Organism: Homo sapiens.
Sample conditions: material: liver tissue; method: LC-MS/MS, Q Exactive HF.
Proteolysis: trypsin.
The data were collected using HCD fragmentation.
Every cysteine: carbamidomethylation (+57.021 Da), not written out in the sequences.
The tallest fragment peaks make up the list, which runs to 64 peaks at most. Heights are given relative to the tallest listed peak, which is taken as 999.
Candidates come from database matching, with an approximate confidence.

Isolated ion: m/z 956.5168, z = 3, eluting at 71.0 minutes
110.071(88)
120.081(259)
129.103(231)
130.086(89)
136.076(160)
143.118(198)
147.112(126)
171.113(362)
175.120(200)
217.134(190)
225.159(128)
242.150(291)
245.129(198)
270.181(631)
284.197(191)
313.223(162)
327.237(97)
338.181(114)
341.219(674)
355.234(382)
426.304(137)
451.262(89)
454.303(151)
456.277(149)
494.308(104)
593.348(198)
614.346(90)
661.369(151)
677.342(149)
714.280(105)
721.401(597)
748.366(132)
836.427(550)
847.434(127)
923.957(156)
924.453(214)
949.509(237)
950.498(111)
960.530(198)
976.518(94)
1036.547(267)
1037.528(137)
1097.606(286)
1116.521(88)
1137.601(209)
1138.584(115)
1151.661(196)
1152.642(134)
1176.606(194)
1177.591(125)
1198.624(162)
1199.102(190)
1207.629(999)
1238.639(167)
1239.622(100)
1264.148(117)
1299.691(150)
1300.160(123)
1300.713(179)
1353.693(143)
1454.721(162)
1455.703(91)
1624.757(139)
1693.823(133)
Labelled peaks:
y1+ +R: 175.12
y2+ +Y: 338.18
y3+ +L: 451.26
y5+ +AA: 593.35
y6+ +Q: 721.40
y7+ +N(deam): 836.43
y8+ +L: 949.51
y9+ +S: 1036.55
y10+ +T: 1137.60
y11+ +T: 1238.64
y12++ +D: 677.34
y13+ +T: 1454.72
y22++: 1207.63
y23++ +I: 1264.15
y24++ +A: 1299.69
b2+ +VA: 171.11
b3+ +V: 270.18
b4+ +A: 341.22
b5+ +I: 454.30
b13+: 1300.71
y22-H2O++: 1198.62
y22-NH3++: 1199.10
a2+: 143.12
a4+: 313.22
parent-H2O+++: 950.50
AVA internal: 242.15
VAI internal: 284.20
AVAI internal: 355.23
imm(Y): 136.08
Best candidate: VAVAIPNRPPDAVLTDTTSLN(deam)QAALYR [good]
Modified residues: deamidation on N21 | Formula: C126H207N35O41 | Calculated monoisotopic mass: 2866.5189 Da | Precursor error: +3.4 ppm | Residues the ladder does not order: V1-A2, P6-V13